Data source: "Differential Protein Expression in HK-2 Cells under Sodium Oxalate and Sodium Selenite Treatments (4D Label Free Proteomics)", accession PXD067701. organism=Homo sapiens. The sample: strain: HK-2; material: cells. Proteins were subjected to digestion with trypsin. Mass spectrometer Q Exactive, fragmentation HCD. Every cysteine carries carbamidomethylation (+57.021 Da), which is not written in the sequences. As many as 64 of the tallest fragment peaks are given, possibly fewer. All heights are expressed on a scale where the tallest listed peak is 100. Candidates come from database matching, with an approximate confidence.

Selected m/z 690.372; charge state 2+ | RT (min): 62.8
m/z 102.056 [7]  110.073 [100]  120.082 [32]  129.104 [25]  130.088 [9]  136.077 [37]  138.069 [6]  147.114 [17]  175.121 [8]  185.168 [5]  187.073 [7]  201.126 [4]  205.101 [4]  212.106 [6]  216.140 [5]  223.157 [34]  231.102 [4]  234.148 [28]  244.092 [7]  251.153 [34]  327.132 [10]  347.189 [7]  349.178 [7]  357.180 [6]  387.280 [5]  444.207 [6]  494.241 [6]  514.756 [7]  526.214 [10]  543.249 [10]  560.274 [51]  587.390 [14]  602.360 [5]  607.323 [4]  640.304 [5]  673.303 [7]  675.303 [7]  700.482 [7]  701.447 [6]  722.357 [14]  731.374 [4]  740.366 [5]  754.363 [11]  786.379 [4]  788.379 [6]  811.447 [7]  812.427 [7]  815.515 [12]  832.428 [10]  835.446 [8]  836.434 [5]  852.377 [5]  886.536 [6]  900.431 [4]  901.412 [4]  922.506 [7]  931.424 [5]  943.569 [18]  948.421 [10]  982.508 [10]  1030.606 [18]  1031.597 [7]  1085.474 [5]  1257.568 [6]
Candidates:
1. EGYSGADISIIVR (95%)
Formula: C60H98N16O21
Calculated monoisotopic mass: 1378.7092 Da
Bond coverage: 9 of 12
Peptide ends: one end was not made by the enzyme
Ions assigned:
m/z 102.056 [7](a1)  110.073 [100](n/a)  120.082 [32](n/a)  129.104 [25](n/a)  130.088 [9](n/a)  136.077 [37](immonium Y)  138.069 [6](n/a)  147.114 [17](n/a)  175.121 [8](y1)  185.168 [5](n/a)  187.073 [7](b2)  201.126 [4](n/a)  205.101 [4](n/a)  212.106 [6](n/a)  216.140 [5](n/a)  223.157 [34](n/a)  231.102 [4](n/a)  234.148 [28](n/a)  244.092 [7](n/a)  251.153 [34](n/a)  327.132 [10](n/a)  347.189 [7](n/a)  349.178 [7](n/a)  357.180 [6](n/a)  387.280 [5](y3)  444.207 [6](n/a)  494.241 [6](n/a)  514.756 [7](n/a)  526.214 [10](n/a)  543.249 [10](n/a)  560.274 [51](n/a)  587.390 [14](y5)  602.360 [5](n/a)  607.323 [4](n/a)  640.304 [5](n/a)  673.303 [7](n/a)  675.303 [7](n/a)  700.482 [7](y6)  701.447 [6](n/a)  722.357 [14](n/a)  731.374 [4](n/a)  740.366 [5](n/a)  754.363 [11](n/a)  786.379 [4](n/a)  788.379 [6](n/a)  811.447 [7](n/a)  812.427 [7](n/a)  815.515 [12](y7)  832.428 [10](n/a)  835.446 [8](n/a)  836.434 [5](n/a)  852.377 [5](n/a)  886.536 [6](y8)  900.431 [4](n/a)  901.412 [4](n/a)  922.506 [7](n/a)  931.424 [5](n/a)  943.569 [18](y9)  948.421 [10](n/a)  982.508 [10](n/a)  1030.606 [18](y10)  1031.597 [7](n/a)  1085.474 [5](n/a)  1257.568 [6](n/a)